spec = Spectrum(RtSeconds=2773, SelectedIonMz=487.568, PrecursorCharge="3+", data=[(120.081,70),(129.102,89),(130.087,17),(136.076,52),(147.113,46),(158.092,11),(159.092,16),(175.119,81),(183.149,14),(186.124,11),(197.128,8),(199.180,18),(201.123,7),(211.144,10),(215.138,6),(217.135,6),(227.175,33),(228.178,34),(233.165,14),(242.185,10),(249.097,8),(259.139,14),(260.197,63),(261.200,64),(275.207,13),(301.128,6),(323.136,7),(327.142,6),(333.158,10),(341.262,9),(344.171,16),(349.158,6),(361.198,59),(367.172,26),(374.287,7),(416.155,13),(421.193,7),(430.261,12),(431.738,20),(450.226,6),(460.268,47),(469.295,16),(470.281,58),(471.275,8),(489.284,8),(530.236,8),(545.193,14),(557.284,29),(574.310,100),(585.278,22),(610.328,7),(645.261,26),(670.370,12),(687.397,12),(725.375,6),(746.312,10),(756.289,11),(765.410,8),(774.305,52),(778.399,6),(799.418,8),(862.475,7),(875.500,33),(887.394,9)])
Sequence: TQHYDELNVWR, probability 99%
Modified residues: none | Explained intensity: 42% | Backbone bonds with an ion: 8 of 10 | Source protein: Pentraxin family member (LOC127356681, A0A8C4I259) | Taxon: Dicentrarchus labrax | Measured neutral mass: 1459.682 Da
Peak annotations: immonium Y = 136.076, y1-NH3+ = 158.092, immonium W = 159.092, y1+ = 175.119, internal-HY = 301.128, b5++ = 323.136, y2-NH3+ = 344.171, b3-H2O+ = 349.158, y2+ = 361.198, b3+ = 367.172, internal-HYD = 416.155, y3+ = 460.268, b4+ = 530.236, y4-NH3+ = 557.284, y4+ = 574.310, b5+ = 645.261, y5-NH3+ = 670.370, y5+ = 687.397, a6+ = 746.312, b6-H2O+ = 756.289, b6+ = 774.305, b7+ = 887.394

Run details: The sample derives from Dicentrarchus labrax. The sample: material: blood serum. Proteins were cut into peptides with trypsin. Note that the instrument was Orbitrap Exploris 480.